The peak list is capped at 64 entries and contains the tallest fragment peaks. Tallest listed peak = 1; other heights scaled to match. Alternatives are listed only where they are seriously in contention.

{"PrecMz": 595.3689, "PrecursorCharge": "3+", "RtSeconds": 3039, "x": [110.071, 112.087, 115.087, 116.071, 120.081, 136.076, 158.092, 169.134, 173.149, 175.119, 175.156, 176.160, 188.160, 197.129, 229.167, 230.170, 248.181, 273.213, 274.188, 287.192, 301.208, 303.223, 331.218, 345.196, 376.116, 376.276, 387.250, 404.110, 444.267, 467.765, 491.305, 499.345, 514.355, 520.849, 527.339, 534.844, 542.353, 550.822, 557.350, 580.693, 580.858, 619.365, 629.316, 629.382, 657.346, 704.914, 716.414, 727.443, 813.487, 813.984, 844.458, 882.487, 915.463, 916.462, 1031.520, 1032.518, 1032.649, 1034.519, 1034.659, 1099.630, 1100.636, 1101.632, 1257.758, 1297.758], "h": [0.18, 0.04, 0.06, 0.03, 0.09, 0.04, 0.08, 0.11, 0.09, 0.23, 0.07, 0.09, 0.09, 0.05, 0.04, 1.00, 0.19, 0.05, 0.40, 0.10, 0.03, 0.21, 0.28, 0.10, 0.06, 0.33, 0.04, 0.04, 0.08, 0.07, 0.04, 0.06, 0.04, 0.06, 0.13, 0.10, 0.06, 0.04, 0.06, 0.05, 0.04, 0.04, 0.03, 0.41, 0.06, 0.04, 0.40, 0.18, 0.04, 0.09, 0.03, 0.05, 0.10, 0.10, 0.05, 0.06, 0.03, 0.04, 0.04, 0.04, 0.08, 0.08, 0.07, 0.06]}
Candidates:
* [+229.1629]-TPVPSK[+229.1629]PQDK[+229.1629] - 99%
Mods: a TMT 6/10/11-plex tag on the N-terminus, a TMT 6/10/11-plex tag on K6 and a TMT 6/10/11-plex tag on K10
Calculated mass: 1783.0812 Da
Share of listed intensity explained: 49%
Bonds covered: 7 of 9
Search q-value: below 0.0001
From protein: Coiled-coil domain-containing protein 97 (CCDC97, Q96F63)
Taxon: Homo sapiens
Residues the ladder does not order: P2-V3, S5-K6
Fragment assignments:
230.170	whole tag
303.223	a1
331.218	b1
376.276	y1
491.305	y2
499.345	a3
527.339	b3
534.844	b6^2+
542.353	int PSK[+229.1629]
580.858	y6^2+
619.365	y3
629.382	y7^2+
704.914	b9^2+
716.414	y4
727.443	y9^2+
882.487	int PSK[+229.1629]PQD
1257.758	y7

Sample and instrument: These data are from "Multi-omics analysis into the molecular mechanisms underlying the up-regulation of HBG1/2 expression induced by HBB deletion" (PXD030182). Species sampled: Homo sapiens. Experimental condition: strain: HUDEP2; material: cells; mixed conditions: wild type and HBB knockout. Proteolysis was carried out with trypsin. Mass spectrometer LTQ Orbitrap, fragmentation HCD.